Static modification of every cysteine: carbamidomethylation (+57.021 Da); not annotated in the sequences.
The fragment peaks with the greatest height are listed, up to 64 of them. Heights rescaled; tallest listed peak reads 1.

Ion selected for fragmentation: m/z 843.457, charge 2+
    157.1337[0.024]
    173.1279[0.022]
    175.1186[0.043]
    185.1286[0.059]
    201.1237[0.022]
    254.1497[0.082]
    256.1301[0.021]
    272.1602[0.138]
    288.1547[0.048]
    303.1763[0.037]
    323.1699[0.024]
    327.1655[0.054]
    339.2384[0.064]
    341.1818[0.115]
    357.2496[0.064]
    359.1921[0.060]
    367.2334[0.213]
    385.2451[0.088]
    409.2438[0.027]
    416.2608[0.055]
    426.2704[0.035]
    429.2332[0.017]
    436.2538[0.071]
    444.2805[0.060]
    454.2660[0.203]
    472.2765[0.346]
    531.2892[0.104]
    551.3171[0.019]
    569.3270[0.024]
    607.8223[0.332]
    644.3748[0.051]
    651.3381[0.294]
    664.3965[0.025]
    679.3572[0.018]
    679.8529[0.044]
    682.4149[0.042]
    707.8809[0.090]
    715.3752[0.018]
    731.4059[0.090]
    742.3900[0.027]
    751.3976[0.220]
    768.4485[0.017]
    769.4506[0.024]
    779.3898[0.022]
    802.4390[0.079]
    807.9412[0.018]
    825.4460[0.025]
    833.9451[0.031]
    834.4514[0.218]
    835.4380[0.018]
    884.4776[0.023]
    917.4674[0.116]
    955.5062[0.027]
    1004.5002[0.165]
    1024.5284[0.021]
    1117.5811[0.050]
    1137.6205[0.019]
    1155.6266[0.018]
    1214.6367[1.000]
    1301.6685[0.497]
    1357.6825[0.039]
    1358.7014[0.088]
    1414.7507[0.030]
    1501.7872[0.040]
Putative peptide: ALSISPLSDASLDLQR
Estimated probability: 99%
Other possibilities: none close
Modifications: none
Chemical formula: C72H124N20O26
Calculated mass: 1684.8996 Da
Intensity explained: 87%
Precursor neutral mass: 1684.899 Da
Stretches of unproven order: none
Peak assignments: {"157.1337": "a2", "173.1279": "int. LS-28", "175.1186": "y1", "185.1286": "b2", "201.1237": "int. LS", "254.1497": "b3-18", "272.1602": "b3", "288.1547": "int. SIS", "303.1763": "y2", "357.2496": "a4", "367.2334": "b4-18", "385.2451": "b4", "416.2608": "y3", "429.2332": "int. SLDL", "444.2805": "a5", "454.2660": "b5-18", "472.2765": "b5", "531.2892": "y4", "551.3171": "b6-18", "569.3270": "b6", "607.8223": "y11(2+)", "644.3748": "y5", "651.3381": "y12(2+)", "664.3965": "b7-18", "682.4149": "b7", "707.8809": "y13(2+)", "731.4059": "y6", "742.3900": "y14-18(2+)", "751.3976": "y14(2+)", "769.4506": "b8", "802.4390": "y7", "807.9412": "y15(2+)", "834.4514": "precursor-18(2+)", "884.4776": "b9", "917.4674": "y8", "955.5062": "b10", "1004.5002": "y9", "1024.5284": "b11-18", "1117.5811": "y10", "1137.6205": "b12-18", "1155.6266": "b12", "1214.6367": "y11", "1301.6685": "y12", "1414.7507": "y13", "1501.7872": "y14"}

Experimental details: Conditions of this sample: run type: standard. Fragment ions were generated by HCD. Material: synthetic peptides.